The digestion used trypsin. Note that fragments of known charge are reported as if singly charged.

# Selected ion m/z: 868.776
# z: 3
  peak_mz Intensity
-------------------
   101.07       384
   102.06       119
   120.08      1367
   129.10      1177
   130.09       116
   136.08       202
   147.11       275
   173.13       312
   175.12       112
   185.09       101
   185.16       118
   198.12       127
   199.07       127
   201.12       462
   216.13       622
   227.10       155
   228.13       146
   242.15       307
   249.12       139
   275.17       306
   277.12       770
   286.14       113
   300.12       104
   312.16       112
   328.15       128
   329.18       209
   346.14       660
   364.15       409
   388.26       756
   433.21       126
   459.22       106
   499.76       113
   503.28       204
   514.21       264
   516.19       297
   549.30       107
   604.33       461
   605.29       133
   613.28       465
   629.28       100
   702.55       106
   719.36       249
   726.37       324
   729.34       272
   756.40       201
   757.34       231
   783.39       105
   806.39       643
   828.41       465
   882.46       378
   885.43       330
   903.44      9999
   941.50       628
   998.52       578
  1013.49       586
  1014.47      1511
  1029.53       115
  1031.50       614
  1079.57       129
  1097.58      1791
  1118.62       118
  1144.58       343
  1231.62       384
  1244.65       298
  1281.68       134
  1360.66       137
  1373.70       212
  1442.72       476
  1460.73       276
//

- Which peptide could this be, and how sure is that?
  SKPETGEVIGVFESIQPSDTDLGAK (almost certain)

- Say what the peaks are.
  Q immonium (101.07); E immonium (102.06); F immonium (120.08); y1-H2O+ (129.10); y1-NH3+ (130.09); y1+ (147.11); internal PS (185.09); b2-H2O+ (198.12); y2-NH3+ (201.12); b2+ (216.13); internal PE (227.10); internal IQ (242.15); internal FE-CO (249.12); y3+ (275.17); internal FE (277.12); internal GEV (286.14); internal PSD (300.12); internal PET (328.15); internal SIQ (329.18); internal FES-H2O (346.14); internal FES (364.15); y4+ (388.26); internal GVFE (433.21); b10++ (499.76); y5+ (503.28); internal PETGE (514.21); internal PSDTD (516.19); b11++ (549.30); y6+ (604.33); internal PETGEV (613.28); internal PSDTDL (629.28); y7+ (719.36); b7+ (729.34); y8+ (806.39); b8+ (828.41); y9-H2O+ (885.43); y9+ (903.44); b9+ (941.50); b10+ (998.52); y10-H2O+ (1013.49); y10-NH3+ (1014.47); y10+ (1031.50); b11-H2O+ (1079.57); b11+ (1097.58); y11+ (1144.58); y12+ (1231.62); b12+ (1244.65); y13+ (1360.66); b13+ (1373.70); b14-H2O+ (1442.72); b14+ (1460.73)

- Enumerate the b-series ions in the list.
  b2, b7, b8, b9, b10, b11, b12, b13 and b14.